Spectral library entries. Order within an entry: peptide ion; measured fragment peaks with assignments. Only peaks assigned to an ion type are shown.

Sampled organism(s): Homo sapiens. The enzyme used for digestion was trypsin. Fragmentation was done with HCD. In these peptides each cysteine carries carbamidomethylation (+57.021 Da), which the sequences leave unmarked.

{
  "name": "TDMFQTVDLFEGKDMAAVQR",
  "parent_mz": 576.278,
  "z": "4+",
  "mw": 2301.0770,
  "mzs": [101.072,104.053,120.081,175.119,186.123,189.088,201.123,217.081,303.179,402.246,473.281,544.322,626.309,675.356,740.370,740.874,741.375,790.388,975.492,1104.528],
  "intensities": [0.241,0.323,1.000,0.180,0.297,0.173,0.533,0.189,0.206,0.255,0.183,0.659,0.239,0.274,0.171,0.239,0.259,0.955,0.194,0.178],
  "assignment": ["Q immonium","M immonium","F immonium","y1+","int(GK)","a2+","int(TV)","b2+","y2+","y3+","y4+","y5+","y11++","y6+","y13++","y13++ M+1","y13++ M+2","y7+","y9+","y10+"]
}
Posterior probability: 99%